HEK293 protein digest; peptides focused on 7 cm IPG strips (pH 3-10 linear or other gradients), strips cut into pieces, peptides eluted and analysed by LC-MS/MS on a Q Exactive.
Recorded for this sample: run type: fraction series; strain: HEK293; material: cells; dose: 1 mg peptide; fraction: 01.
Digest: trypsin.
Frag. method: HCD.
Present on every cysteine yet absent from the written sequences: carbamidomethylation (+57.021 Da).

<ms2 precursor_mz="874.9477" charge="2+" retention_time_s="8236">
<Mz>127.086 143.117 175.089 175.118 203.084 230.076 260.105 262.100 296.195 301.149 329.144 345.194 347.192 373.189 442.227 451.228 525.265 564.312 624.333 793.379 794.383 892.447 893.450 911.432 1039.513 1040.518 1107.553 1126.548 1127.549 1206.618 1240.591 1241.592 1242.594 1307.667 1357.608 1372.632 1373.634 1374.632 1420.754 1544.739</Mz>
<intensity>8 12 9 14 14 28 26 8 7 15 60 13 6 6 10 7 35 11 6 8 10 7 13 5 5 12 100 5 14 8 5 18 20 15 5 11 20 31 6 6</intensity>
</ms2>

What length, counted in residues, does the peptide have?
15 residues.

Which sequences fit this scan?
(carb)-DAVITVPVFFNQAER, 0.99

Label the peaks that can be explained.
1107.553 y(9), 329.144 b(3), 525.265 b(5)-H2O, 230.076 b(2), 1307.667 y(11), 301.149 a(3), 175.118 y(1), 442.227 b(4), 1206.618 y(10), 296.195 int(VPV), 624.333 b(6)-H2O, 1420.754 y(12), 911.432 y(7)

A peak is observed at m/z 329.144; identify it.
m/z: 329.144 | Ion: b(3) | Description: the first 3 residues (DAV), charge 1+

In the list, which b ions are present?
b2, b3 and b4.

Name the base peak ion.
At m/z 1107.553: y(9), corresponding to the last 9 residues (PVFFNQAER), charge 1+.

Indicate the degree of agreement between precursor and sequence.
The mass error is -4.9 ppm, as the calculated m/z is 874.9519.